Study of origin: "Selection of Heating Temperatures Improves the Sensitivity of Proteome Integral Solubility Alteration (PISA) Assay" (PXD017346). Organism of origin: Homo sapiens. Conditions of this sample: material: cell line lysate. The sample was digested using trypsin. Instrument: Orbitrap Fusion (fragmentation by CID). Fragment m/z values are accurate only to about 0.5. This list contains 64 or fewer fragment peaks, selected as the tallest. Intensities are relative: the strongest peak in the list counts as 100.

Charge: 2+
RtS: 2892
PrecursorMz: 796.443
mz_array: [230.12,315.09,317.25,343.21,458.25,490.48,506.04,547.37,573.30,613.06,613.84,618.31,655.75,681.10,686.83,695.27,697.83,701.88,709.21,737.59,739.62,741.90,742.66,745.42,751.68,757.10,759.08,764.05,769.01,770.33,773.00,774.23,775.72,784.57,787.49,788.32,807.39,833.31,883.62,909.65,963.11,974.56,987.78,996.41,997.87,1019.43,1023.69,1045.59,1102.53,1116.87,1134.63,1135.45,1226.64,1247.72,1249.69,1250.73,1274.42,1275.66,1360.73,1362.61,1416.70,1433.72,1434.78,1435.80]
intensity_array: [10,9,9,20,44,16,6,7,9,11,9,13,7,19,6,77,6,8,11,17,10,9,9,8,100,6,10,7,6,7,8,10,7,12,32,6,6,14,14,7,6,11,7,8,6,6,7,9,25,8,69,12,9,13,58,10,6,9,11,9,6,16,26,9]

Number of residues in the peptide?
The peptide has 12 residues.

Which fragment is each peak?
458.25 (y4), 573.30 (y5), 974.56 (y8), 1045.59 (y9), 1102.53 (y10), 1249.69 (y11), 343.21 (b1), 490.48 (b2), 547.37 (b3), 618.31 (b4), 833.31 (b6), 1019.43 (b7), 1134.63 (b8), 1247.72 (b9), 1360.73 (b10), 315.09 (a1), 787.49 (precursor-H2O²⁺), 1135.45 (b8 M+1), 1250.73 (y11 M+1)

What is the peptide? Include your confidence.
(tmt)-IFGATNWDLIGR
Probability correct: 99%
Competing matches: n/a